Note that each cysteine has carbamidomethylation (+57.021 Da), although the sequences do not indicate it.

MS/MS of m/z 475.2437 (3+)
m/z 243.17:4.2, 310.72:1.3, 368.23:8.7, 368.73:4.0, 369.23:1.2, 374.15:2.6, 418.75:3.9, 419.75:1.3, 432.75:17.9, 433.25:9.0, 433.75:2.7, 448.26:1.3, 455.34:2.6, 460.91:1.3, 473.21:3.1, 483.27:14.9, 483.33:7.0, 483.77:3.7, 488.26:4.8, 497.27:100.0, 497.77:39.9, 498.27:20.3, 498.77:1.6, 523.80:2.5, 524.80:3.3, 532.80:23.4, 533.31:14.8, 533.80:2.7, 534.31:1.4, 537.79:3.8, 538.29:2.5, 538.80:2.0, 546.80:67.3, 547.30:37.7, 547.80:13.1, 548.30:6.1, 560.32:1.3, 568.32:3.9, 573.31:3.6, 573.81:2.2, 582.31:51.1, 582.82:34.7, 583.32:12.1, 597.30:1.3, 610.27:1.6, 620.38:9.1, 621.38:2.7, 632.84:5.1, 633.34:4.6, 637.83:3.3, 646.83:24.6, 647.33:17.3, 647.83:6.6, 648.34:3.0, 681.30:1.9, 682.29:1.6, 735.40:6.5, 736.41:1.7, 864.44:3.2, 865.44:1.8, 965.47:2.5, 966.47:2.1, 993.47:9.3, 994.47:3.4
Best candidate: VRQVHDEEVAEL 99%
Modified residues: none
Chemical formula: C60H98N18O22
Precursor mass error: -0.7 ppm
Bonds covered: 8 of 11
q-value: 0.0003
Protein match: Alpha-internexin (INA, Q16352)
Neutral mass: 1422.709 Da
Stretches of unproven order: V1-V4
Peaks accounted for:
m/z 497.27: b8(2+)
m/z 546.80: b9(2+)
m/z 582.31: b10(2+)
m/z 646.83: b11(2+)
m/z 432.75: b7(2+)
m/z 483.27: b4
m/z 993.47: b8
m/z 620.38: b5
m/z 368.23: b6(2+)
m/z 735.40: b6
m/z 488.26: b8-18(2+)
m/z 243.17: y2-18
m/z 537.79: b9-18(2+)
m/z 573.31: b10-18(2+)
m/z 994.47: b8 13C
m/z 637.83: b11-18(2+)
m/z 864.44: b7
m/z 621.38: b5 13C
m/z 455.34: a4
m/z 865.44: b7 13C
m/z 736.41: b6 13C
m/z 560.32: y5

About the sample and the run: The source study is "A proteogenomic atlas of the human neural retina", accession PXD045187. The sample originates from Homo sapiens. The sample: material: neural retina; clinical group: healthy (no visual impairment). The protein sample was treated with chymotrypsin for digestion. Data acquired on timsTOF Pro 2. Fragment tolerance: 0.5 m/z.